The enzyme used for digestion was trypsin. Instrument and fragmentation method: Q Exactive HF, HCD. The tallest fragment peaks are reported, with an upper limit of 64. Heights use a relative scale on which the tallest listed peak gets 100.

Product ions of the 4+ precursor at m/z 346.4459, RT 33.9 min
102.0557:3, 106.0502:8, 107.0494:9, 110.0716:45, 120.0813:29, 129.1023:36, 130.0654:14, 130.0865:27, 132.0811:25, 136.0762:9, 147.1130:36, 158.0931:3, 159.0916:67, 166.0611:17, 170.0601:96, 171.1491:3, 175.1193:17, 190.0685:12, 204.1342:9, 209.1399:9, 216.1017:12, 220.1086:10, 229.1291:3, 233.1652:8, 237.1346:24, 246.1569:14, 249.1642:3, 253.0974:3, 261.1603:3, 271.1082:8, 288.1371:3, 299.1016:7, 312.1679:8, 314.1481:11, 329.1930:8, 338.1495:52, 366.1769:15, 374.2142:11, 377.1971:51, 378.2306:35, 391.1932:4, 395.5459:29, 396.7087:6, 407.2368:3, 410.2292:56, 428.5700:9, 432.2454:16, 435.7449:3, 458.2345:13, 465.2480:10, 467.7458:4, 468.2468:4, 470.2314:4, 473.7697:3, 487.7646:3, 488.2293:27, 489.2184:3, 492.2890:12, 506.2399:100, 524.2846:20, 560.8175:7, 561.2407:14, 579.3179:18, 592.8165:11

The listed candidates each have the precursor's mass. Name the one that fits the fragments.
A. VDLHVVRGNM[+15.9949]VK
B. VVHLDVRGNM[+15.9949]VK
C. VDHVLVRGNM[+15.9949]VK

B
Number of matched b and y ions: 4 for A, 8 for B and 3 for C.

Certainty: 98%
Assigned peaks:
147.11  y1
410.23  y7++
467.75  y8++
312.17  y8+++
524.28  y9++
592.82  y10++
395.55  y10+++
428.57  y11+++
129.10  y1-H2O
130.09  y1-NH3
378.23  y7-CH4SO++
435.74  y8-CH4SO++
492.29  y9-CH4SO++
560.82  y10-CH4SO++
171.15  a2
366.18  internal HLD
465.25  internal VHLD
110.07  Imm-H
468.25  y8++ isotope